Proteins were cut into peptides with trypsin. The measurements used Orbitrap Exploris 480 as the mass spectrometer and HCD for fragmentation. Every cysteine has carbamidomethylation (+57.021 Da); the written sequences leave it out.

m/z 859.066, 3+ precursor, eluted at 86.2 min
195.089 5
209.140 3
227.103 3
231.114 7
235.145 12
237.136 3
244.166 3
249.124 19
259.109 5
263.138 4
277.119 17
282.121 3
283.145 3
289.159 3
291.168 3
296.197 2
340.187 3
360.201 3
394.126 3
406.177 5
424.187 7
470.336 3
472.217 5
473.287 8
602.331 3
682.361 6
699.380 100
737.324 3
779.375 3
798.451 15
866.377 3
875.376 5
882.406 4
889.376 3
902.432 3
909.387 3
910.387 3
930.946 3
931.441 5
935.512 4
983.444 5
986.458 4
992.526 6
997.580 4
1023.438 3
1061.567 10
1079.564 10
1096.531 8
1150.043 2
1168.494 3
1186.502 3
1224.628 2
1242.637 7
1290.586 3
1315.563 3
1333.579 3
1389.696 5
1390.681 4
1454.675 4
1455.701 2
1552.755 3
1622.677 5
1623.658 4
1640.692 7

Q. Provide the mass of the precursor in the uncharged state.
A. Using (m/z − 1.00728) × 3, the mass is 2574.176 Da.

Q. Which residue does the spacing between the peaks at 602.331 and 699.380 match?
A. That is a gap of 97.049, so it matches proline (P) (residue mass 97.053).

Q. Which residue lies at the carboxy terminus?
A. Arginine (R).

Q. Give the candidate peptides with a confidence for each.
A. EFFYQGHNYFYSGHVPELANR
Estimated probability: 99%

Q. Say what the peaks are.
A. y(2) at 289.16, y(3) at 360.20, y(4) at 473.29, y(5) at 602.33, y(6) at 699.38, y(7) at 798.45, y(8) at 935.51, y(9) at 992.53, y(10) at 1079.56, y(11) at 1242.64, y(12) at 1389.70, y(13) at 1552.76, y(15)^2+ at 902.43, y(16)^2+ at 930.95, y(19)^2+ at 1150.04, b(2) at 277.12, b(3) at 424.19, b(7) at 909.39, b(8) at 1023.44, b(9) at 1186.50, b(10) at 1333.58, b(13) at 1640.69, b(14)^2+ at 889.38, y(6)-NH3 at 682.36, y(11)-H2O at 1224.63, y(17)-NH3^2+ at 986.46, b(2)-H2O at 259.11, b(3)-H2O at 406.18, b(9)-H2O at 1168.49, b(10)-H2O at 1315.56, b(13)-H2O at 1622.68, b(13)-NH3 at 1623.66, a(2) at 249.12, internal-GH at 195.09, internal-HV-CO at 209.14, internal-PE at 227.10, internal-HV at 237.14, internal-SGH at 282.12, internal-PEL at 340.19, y(16)^2+ isotope at 931.44

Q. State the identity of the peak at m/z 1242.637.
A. Peak m/z 1242.637 -> y(11): the last 11 residues (YSGHVPELANR), charge 1+.